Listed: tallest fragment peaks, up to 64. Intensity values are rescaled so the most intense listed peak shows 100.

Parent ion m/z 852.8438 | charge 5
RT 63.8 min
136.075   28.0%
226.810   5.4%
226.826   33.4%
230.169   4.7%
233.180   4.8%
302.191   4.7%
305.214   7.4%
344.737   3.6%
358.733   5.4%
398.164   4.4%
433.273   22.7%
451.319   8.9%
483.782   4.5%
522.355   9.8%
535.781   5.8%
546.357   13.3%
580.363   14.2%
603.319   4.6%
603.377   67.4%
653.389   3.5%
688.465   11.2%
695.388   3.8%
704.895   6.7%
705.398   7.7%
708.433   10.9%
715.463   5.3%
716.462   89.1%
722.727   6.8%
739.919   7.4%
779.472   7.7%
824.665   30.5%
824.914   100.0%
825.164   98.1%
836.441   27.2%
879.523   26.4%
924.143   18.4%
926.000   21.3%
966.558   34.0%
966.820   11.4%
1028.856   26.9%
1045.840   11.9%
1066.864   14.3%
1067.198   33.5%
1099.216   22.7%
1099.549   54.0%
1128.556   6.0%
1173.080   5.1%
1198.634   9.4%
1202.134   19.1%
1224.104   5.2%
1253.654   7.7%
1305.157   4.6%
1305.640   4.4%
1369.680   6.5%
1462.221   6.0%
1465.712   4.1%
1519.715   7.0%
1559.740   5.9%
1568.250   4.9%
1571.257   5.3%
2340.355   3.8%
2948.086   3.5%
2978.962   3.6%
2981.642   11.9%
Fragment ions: immonium Y = 136.08 | tag ion = 305.21 | b1 = 433.27 | y1 = 451.32 | b2 = 546.36 | y2 = 580.36 | b3 = 603.38 | a4 = 688.47 | y3 = 695.39 | b4 = 716.46 | y12+++ = 722.73 | b5 = 879.52 | y17+++ = 924.14 | b6 = 966.56 | y18+++ = 966.82 | y15++ = 1253.65
Top hit: [+304.2071]-QIGIYSPNGQQYTPQDREQVAYYK[+304.2071]EDEK[+304.2071]
How sure: probable
PTMs: a TMTpro tag on the N-terminus, a TMTpro tag on K24 and a TMTpro tag on K28
Mass error: -3.1 ppm
Intensity explained: 35%
Cleavages seen: 13 of 27
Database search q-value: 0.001
Residues whose order the peaks leave open: P7-Q10, Y12-T13, P14-D16, R17-E25

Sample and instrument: Proteins were digested with trypsin. Acquisition was done on Orbitrap Fusion Lumos.